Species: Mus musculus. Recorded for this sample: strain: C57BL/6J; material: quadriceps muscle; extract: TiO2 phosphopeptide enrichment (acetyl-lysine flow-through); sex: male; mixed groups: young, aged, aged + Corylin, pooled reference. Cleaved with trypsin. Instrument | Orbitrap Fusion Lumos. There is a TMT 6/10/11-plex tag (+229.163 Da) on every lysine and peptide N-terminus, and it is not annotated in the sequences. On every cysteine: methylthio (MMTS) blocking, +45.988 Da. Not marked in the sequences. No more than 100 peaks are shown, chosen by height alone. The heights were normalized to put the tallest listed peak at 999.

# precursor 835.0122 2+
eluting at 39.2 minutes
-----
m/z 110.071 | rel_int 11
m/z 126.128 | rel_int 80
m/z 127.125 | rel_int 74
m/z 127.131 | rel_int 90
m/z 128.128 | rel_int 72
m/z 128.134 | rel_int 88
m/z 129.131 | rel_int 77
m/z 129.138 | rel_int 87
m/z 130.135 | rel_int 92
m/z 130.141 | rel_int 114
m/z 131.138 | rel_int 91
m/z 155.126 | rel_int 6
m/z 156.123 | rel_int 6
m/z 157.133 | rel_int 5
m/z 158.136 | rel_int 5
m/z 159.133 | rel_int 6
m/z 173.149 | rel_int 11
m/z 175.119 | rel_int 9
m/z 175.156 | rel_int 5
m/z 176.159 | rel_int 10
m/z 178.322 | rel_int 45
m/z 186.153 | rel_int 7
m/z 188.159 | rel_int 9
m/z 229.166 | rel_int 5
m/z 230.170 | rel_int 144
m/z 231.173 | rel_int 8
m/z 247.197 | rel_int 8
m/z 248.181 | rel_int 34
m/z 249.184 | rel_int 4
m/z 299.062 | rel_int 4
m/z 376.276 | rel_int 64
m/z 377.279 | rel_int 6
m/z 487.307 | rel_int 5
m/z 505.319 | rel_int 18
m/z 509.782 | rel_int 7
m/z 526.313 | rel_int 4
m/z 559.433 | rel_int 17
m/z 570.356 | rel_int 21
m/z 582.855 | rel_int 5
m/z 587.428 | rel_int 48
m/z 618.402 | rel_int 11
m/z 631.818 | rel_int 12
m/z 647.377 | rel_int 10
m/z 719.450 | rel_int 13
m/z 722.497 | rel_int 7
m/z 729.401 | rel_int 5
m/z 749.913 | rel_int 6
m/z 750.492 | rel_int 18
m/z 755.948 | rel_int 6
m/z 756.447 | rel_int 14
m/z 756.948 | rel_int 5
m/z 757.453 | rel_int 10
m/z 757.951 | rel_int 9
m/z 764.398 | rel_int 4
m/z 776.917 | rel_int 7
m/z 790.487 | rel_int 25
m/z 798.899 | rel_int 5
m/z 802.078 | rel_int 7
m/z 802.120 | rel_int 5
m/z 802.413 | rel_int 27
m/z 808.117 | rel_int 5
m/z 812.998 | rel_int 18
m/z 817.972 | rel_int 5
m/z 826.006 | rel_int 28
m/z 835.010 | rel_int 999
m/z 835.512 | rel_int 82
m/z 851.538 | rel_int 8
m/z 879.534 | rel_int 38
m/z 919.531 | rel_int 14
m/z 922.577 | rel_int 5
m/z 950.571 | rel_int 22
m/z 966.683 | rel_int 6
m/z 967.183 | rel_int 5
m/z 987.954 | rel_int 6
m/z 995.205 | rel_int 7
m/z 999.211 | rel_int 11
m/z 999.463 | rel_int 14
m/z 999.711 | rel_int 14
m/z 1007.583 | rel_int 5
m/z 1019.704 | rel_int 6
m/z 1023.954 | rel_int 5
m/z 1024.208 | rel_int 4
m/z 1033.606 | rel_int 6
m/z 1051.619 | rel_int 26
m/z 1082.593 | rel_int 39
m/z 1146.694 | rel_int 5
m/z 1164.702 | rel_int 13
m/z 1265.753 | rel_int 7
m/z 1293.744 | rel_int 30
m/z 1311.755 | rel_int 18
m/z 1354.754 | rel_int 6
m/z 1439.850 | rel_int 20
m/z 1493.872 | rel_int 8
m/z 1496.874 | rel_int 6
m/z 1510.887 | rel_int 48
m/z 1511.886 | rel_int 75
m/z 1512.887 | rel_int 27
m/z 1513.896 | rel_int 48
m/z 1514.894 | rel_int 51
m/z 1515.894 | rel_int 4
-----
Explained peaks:
376.276	y1 +K
505.319	y2 +E
618.402	y3 +L
719.450	y4 +T
790.487	y5 +A
919.531	y6 +E
1082.593	y7 +Y
587.428	b1 +K
750.492	b2 +Y
879.534	b3 +E
950.571	b4 +A
1051.619	b5 +T
526.313	b5^2+
1164.702	b6 +L
582.855	b6^2+
1293.744	b7 +E
647.377	b7^2+
487.307	y2-H2O
1033.606	b5-H2O
1146.694	b6-H2O
559.433	a1
722.497	a2
851.538	a3
922.577	a4
1265.753	a7
826.006	p-H2O^2+
835.010	p^2+
230.170	cleaved tag
126.128	reporter
127.125	reporter
127.131	reporter
128.128	reporter
128.134	reporter
129.131	reporter
129.138	reporter
130.135	reporter
130.141	reporter
131.138	reporter
231.173	cleaved tag isotope
377.279	y1 isotope
835.512	p^2+ isotope
First choice: KYEATLEK, probability 0.99
Chemical formula: C68[13C]12H132N13[15N]3O21
Error: +1.9 ppm
Intensity explained: 77%
Bonds covered: 7 of 7
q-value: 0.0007
Source protein: Albumin (Alb, P07724)
Organism: Mus musculus
Observed mass: 1668.010 Da
Residues whose order the peaks leave open: none